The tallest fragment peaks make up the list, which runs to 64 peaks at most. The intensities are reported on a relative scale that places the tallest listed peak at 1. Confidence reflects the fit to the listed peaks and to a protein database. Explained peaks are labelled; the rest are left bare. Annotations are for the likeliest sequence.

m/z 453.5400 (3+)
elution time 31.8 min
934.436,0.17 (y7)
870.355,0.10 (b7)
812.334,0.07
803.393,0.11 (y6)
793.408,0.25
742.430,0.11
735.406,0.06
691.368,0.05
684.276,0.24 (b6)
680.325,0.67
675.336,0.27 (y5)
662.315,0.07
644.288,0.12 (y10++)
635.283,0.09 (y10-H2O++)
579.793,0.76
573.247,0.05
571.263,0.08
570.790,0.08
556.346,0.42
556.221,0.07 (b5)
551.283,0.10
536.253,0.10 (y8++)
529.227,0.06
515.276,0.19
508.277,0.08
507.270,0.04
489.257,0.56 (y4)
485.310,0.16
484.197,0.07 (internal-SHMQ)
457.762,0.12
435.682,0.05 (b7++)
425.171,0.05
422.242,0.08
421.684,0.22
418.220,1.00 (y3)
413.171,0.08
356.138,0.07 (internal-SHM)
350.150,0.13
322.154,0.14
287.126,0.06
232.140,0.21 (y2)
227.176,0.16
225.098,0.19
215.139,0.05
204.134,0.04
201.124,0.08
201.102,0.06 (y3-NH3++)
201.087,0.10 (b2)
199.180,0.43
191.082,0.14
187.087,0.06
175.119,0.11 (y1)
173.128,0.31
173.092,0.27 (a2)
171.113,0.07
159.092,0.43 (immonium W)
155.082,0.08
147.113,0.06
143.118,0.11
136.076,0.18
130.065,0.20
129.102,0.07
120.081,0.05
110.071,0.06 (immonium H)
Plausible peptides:
  AESHMQWAWGR | 99%
Modifications: none
Formula: C60H83N19O16S
Backbone bonds with an ion: 10 of 10
Observed mass: 1357.598 Da

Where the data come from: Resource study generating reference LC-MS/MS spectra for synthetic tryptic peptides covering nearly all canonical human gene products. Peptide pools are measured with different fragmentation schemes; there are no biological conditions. Sample details: run type: standard. These are HCD spectra. Material: synthetic peptides.